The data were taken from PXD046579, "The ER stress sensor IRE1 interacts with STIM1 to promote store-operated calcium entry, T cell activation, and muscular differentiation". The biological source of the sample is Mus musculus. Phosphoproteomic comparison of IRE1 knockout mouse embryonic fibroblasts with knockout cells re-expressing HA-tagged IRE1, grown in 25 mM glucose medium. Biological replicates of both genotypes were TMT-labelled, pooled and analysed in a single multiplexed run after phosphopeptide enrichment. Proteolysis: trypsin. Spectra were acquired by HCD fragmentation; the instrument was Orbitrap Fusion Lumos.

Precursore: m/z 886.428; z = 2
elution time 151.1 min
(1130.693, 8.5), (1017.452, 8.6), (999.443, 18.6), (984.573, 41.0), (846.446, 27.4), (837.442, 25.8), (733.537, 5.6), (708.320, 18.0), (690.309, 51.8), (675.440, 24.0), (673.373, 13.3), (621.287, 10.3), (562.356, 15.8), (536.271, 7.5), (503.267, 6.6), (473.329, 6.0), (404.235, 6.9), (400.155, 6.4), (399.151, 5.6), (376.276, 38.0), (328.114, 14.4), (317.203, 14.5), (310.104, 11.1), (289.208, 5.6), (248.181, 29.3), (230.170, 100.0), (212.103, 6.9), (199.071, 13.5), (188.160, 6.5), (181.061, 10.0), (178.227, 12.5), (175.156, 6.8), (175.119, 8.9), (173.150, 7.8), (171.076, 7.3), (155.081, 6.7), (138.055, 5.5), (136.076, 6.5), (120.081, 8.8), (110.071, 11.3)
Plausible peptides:
1. (tmt)-SSC(cam)GS(ph)PPDLWK(tmt) (prob. 99%)
Elemental formula: C69[13C]8H121N16[15N]2O25PS
Theoretical neutral mass: 1770.8418 Da
Share of listed intensity explained: 56%
Cleavages seen: 7 of 10
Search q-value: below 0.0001
From protein: Chromosome alignment-maintaining phosphoprotein 1 (Champ1, Q8K327)
Position in protein: 460-470
Species: Mus musculus
Order not fixed by the main ion series: C3-G4, P6-D8
Fragment assignments:
- 376.276: y(1)
- 562.356: y(2)
- 675.440: y(3)
- 984.573: y(6)
- 317.203: b(1)
- 404.235: b(2)
- 621.287: b(4)
- 690.309: b(5)-H3PO4
- 999.443: b(8)-H3PO4
- 289.208: a(1)
- 536.271: a(3)
- 837.442: parent-H3PO4(2+)
- 230.170: intact tag